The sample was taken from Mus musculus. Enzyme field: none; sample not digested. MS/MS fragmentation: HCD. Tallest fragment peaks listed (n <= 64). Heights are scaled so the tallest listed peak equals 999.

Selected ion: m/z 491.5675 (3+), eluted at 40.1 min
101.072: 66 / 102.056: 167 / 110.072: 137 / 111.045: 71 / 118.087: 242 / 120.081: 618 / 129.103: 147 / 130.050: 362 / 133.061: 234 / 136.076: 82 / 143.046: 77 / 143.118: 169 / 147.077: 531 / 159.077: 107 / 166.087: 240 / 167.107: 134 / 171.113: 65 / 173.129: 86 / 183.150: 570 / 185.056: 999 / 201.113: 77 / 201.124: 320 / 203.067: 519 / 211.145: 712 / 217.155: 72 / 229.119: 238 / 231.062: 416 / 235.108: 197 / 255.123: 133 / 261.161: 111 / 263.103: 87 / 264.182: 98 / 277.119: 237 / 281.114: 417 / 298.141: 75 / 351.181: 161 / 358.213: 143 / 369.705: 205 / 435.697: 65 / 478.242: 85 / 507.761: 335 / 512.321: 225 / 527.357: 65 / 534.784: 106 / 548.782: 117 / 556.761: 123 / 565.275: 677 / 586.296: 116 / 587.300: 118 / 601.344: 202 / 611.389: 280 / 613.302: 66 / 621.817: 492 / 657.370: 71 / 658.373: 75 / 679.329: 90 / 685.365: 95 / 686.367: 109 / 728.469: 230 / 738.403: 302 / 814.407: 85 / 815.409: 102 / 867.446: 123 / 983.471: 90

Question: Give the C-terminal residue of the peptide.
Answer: That is glutamine (Q).

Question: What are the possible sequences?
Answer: DDLDFEHRQGLQ
Estimated probability: 0.99

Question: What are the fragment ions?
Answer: 565.275 y9(2+), 120.081 F immonium, 147.077 y1, 203.067 a2, 621.817 y10(2+), 231.062 b2, 130.050 y1-17, 507.761 y8(2+), 738.403 y6, 369.705 y6(2+), 601.344 y5, 102.056 E immonium, 110.072 H immonium, 867.446 y7, 556.761 y9-17(2+), 679.329 y11(2+), 613.302 y10-17(2+), 101.072 Q immonium

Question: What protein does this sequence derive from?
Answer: Vesicular inhibitory amino acid transporter (Slc32a1, O35633), residues 48 to 59.